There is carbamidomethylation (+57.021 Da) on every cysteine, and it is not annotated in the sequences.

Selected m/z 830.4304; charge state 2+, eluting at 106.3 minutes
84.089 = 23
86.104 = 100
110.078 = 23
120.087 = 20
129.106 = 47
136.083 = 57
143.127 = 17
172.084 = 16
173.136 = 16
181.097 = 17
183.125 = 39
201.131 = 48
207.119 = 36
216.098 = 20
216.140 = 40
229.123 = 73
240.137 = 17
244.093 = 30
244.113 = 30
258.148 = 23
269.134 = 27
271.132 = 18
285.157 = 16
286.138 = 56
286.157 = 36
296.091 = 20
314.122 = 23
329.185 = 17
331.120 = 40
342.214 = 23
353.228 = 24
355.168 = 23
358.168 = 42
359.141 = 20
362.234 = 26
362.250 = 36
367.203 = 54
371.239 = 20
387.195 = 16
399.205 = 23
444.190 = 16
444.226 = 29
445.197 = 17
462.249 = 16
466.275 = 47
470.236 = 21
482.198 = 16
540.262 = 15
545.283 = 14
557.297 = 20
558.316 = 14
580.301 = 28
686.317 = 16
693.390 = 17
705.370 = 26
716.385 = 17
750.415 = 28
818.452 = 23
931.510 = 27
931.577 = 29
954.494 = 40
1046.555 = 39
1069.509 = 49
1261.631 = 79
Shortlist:
* IDGISQDILEDVSKK (confidence 99%)
PTMs: none; Formula: C71H122N18O27; Mass error: -15.9 ppm; Intensity explained: 27%; Cleavages seen: 8 of 14; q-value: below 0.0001; Measured neutral mass: 1658.846 Da; Stretches of unproven order: I1-D2, S5-Q6, E10-V12, S13-K15
Fragment annotation:
b2 229.123
a3 258.148
b3 286.138
internal SQD 331.120
y3 362.234
b4 399.205
y8^2 466.275
y5-H2O 558.316
y6 705.370
y13^2 716.385
y7 818.452
y8 931.510
y9 1046.555
y11 1261.631
Looks chimeric with: YANGALNGFGLNVGYK/2 at m/z 829.41, with y5 580.301, y6 693.390, y7 750.415, y9 954.494

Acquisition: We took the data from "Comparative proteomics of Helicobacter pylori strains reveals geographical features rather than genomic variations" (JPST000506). Conditions of this sample: organism: Helicobacter pylori. Peptides were generated by digestion with trypsin.